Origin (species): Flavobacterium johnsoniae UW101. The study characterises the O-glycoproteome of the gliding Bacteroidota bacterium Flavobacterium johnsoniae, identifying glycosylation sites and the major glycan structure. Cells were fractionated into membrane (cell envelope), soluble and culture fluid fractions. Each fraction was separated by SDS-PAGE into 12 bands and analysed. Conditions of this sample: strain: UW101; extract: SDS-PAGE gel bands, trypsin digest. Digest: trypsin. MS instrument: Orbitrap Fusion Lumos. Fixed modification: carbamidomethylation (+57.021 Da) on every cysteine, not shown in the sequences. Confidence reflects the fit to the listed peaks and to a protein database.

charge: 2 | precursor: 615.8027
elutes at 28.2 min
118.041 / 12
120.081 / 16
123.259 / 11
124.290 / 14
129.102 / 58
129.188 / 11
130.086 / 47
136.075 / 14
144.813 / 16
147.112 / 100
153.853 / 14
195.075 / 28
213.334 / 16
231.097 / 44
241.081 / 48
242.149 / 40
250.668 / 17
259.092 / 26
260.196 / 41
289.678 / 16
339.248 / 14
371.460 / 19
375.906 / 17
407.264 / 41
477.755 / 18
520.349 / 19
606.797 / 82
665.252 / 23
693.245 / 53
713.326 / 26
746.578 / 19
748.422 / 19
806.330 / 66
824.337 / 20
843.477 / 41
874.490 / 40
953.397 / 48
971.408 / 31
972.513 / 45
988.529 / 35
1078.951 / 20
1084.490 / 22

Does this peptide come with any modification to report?
None to report.

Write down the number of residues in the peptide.
It has 10 residues.

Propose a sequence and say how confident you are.
- EEEGEHIFIK [very high, 99%]

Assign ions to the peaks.
147.112 -> y1, 260.196 -> y2, 407.264 -> y3, 520.349 -> y4, 843.477 -> y7, 972.513 -> y8, 259.092 -> b2, 824.337 -> b7, 971.408 -> b8, 1084.490 -> b9, 129.102 -> y1-H2O, 130.086 -> y1-NH3, 477.755 -> y8-H2O^2+, 241.081 -> b2-H2O, 693.245 -> b6-H2O, 806.330 -> b7-H2O, 953.397 -> b8-H2O, 231.097 -> a2, 606.797 -> precursor-H2O^2+, 120.081 -> imm F

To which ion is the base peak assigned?
The peak at m/z 147.112 is assigned to y1, which represents the last residue (K), charge 1+.

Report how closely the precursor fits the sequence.
Referenced to the computed m/z of 615.8037, the error is -1.6 ppm.

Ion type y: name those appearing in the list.
y1, y2, y3, y4, y7 and y8.